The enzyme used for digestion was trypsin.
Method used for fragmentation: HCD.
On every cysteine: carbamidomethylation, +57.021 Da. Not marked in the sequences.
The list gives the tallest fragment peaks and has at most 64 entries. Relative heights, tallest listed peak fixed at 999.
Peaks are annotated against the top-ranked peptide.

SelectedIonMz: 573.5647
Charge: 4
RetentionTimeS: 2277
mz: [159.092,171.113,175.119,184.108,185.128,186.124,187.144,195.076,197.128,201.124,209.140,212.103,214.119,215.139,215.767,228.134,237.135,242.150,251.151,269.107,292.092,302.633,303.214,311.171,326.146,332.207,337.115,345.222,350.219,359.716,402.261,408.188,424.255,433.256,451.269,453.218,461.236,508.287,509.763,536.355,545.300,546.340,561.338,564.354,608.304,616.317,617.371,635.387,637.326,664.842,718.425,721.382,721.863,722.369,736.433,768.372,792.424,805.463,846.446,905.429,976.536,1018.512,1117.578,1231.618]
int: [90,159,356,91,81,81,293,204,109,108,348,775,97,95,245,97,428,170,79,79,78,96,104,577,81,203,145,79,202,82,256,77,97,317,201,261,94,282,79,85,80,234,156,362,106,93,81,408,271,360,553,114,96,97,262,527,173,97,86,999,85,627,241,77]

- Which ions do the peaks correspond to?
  {"internal-AV": 171.11, "y1": 175.12, "internal-NP-28": 184.11, "internal-LA": 185.13, "internal-NV-28": 186.12, "internal-LT-28": 187.14, "internal-LT-18": 197.13, "a2": 209.14, "internal-NP": 212.10, "internal-NV": 214.12, "internal-LT": 215.14, "internal-IN": 228.13, "b2": 237.14, "internal-IH": 251.15, "internal-HM": 269.11, "internal-PNV": 311.17, "internal-NPN": 326.15, "b3-18": 332.21, "y3": 345.22, "b3": 350.22, "b7-18^2+": 359.72, "internal-PNVI": 424.26, "b4-18": 433.26, "b4": 451.27, "y7^2+": 453.22, "y4": 508.29, "y8^2+": 509.76, "a5": 536.36, "b5-18": 546.34, "b5": 564.35, "y10^2+": 616.32, "b6-18": 617.37, "b6": 635.39, "y5": 637.33, "y11^2+": 664.84, "b7-18": 718.43, "y12^2+": 721.86, "y12^2+ isotope": 722.37, "b7": 736.43, "y6": 768.37, "y7": 905.43, "y8": 1018.51, "y9": 1117.58, "y10": 1231.62}

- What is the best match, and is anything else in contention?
  HVLTLATINPNVIHMEYAVR
Probability: 0.99
Other possibilities: none

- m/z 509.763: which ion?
  m/z 509.763 is labelled y8^2+, which refers to the last 8 residues (IHMEYAVR), charge 2+.

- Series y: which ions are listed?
  y1, y3, y4, y5, y6, y7, y8, y9, y10, y11 and y12.